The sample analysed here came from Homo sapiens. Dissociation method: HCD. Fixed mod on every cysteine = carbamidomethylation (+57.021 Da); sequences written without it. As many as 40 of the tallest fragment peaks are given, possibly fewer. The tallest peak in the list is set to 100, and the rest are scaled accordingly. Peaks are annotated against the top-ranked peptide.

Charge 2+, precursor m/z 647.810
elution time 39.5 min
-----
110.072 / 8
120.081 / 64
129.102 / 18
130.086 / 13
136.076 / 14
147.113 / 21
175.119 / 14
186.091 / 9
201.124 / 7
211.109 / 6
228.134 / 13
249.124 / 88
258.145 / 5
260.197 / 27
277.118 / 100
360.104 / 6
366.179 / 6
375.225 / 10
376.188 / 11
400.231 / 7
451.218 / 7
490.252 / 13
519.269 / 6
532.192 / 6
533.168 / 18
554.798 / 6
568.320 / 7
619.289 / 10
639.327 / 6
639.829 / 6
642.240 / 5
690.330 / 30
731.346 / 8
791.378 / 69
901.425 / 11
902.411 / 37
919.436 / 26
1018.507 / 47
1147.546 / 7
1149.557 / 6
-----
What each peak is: y1 +K = 147.113, y2 +L = 260.197, y3 +D = 375.225, y4 +D = 490.252, y5 +E = 619.289, y6 +A = 690.330, y7 +T = 791.378, y8 +Q = 919.436, y9 +V = 1018.507, y10 +E = 1147.546, b2 +FE = 277.118, b3 +V = 376.188, y1-H2O = 129.102, y1-NH3 = 130.086, y8-H2O = 901.425, y8-NH3 = 902.411, y8-H2O²⁺ = 451.218, a2 = 249.124, int. VQ = 228.134, int. EDD = 360.104, F immonium = 120.081
Proposed peptide: FEVQTAEDDLK, 99%
Mods: none; Molecular formula: C56H87N13O22; Calculated mass: 1293.6089 Da; Share of listed intensity explained: 81%; Backbone bonds with an ion: 10 of 10; Source protein: Complement component C6 (C6, P13671); Protein positions: 241-251; Observed mass: 1293.605 Da